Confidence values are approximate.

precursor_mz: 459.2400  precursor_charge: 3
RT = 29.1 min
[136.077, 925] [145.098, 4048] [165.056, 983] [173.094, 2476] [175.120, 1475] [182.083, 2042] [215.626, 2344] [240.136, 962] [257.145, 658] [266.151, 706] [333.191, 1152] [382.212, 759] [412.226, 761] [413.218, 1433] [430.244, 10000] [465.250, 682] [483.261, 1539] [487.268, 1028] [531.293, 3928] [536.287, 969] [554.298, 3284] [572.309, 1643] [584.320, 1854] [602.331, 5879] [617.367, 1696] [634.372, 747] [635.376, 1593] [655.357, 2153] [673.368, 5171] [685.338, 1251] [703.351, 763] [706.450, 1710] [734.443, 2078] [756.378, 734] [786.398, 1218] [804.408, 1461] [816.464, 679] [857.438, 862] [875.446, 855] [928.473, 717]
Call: TAGTVAAMAATPSAR (99%)
Bond coverage: 9 of 14; Organism: Homo sapiens; Measured neutral mass: 1374.698 Da
Identified fragments: 430.244 y4, 602.331 y6, 673.368 y7, 145.098 a2, 531.293 y5, 554.298 b7-H2O, 173.094 b2, 215.626 y4 2+, 655.357 y7-H2O, 584.320 y6-H2O, 572.309 b7, 483.261 b6-H2O, 175.120 y1, 804.408 y8, 413.218 y4-NH3, 685.338 b8-H2O, 786.398 y8-H2O, 333.191 y3, 857.438 y9-H2O, 875.446 y9, 703.351 b8, 412.226 b5-H2O, 756.378 b9-H2O, 266.151 y5 2+, 257.145 y5-H2O 2+

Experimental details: This sample is of Homo sapiens origin. Precursor fragmentation: HCD.